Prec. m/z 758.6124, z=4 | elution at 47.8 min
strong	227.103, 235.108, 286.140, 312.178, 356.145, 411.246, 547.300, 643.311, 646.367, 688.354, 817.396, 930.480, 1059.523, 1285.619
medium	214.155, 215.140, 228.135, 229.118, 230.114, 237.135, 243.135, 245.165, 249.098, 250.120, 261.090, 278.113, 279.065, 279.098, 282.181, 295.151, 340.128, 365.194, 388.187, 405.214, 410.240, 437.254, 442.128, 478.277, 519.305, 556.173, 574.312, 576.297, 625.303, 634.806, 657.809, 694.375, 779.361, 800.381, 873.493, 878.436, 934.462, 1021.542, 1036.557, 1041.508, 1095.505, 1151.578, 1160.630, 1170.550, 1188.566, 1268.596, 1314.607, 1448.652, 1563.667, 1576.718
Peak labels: 312.18 (y2 +HR); 411.25 (y3 +V); 574.31 (y4 +Y); 688.35 (y5 +N); 817.40 (y6 +E); 930.48 (y7 +I); 1059.52 (y8 +E); 1188.57 (y9 +E); 1285.62 (y10 +P); 643.31 (y10++); 1448.65 (y11 +M[+31.9898]); 1563.67 (y12 +D); 1095.51 (y17++); 286.14 (b3 +GLD); 295.15 (y2-NH3); 1041.51 (y8-H2O); 1170.55 (y9-H2O); 1268.60 (y10-NH3); 634.81 (y10-NH3++); 215.14 (internal-EI-CO); 227.10 (internal-PE); 228.14 (internal-IN); 229.12 (internal-LD); 237.14 (internal-HV); 243.14 (internal-EI); 250.12 (internal-NY-CO); 261.09 (internal-M[+31.9898]P); 278.11 (internal-NY); 279.07 (internal-DM[+31.9898]); 279.10 (internal-YD); 282.18 (internal-PAI); 356.15 (internal-PEE); 365.19 (internal-QHV); 410.24 (internal-PAIQ); 442.13 (internal-YDM[+31.9898]); 478.28 (internal-IQHV); 547.30 (internal-PAIQH); 556.17 (internal-NYDM[+31.9898]); 646.37 (internal-PAIQHV)
Ranking:
1. GLDFPAIQHVINYDM[+31.9898]PEEIENYVHR (confidence 85%)
2. something else (confidence 15%)
Mods: dioxidation on M15
Elemental formula: C135H199N35O43S
Matched intensity: 74%
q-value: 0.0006
From protein: Probable ATP-dependent RNA helicase DDX41 (DDX41, Q9UJV9)
Order not shown by the fragments: G1-D3, F4-Q8, H9-Y13, H24-R25

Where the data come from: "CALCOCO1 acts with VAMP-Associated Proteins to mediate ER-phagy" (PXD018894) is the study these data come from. In terms of species, the sample is from Homo sapiens. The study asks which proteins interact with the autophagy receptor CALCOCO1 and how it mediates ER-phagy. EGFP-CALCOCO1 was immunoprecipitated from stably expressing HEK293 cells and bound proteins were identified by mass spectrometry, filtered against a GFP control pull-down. Experimental condition: strain: Flp-In T-REx HEK293; material: cell lysate; genotype: stable expression of EGFP-CALCOCO1; treatment: bait: EGFP-CALCOCO1; extract: GFP immunoprecipitate. Proteolytic enzyme: trypsin. Acquisition: HCD on Q Exactive.